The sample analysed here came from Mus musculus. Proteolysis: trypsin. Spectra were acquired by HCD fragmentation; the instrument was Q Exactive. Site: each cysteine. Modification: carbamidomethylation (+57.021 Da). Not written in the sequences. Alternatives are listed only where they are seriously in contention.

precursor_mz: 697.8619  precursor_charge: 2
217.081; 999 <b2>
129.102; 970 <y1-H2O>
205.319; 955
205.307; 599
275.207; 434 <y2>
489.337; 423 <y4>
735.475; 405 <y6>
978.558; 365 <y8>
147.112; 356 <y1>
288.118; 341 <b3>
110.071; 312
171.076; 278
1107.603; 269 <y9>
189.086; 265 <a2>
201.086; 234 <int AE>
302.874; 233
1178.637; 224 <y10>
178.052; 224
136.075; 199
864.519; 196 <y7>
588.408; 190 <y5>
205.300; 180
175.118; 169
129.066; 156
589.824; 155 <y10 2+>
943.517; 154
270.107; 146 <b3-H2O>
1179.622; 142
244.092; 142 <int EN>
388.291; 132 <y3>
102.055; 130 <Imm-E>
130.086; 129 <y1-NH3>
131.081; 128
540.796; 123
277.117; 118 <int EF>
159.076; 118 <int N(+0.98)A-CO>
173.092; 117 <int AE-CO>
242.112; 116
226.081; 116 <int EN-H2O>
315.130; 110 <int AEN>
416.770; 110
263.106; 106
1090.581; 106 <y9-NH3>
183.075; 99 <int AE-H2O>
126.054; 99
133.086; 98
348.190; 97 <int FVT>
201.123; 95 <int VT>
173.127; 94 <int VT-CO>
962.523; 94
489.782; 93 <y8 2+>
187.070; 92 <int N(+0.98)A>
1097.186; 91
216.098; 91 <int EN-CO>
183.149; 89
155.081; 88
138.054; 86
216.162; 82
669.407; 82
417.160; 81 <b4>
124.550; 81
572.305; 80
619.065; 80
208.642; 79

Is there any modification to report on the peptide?
Yes, namely deamidation on N2.

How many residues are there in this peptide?
The peptide has 12 residues.

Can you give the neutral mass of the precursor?
It is 1393.709 Da, since (m/z − 1.00728) × 2 gives that value.

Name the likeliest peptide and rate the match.
TN(+0.98)AENEFVTIKK
P(correct): 99%
Runners-up: none in contention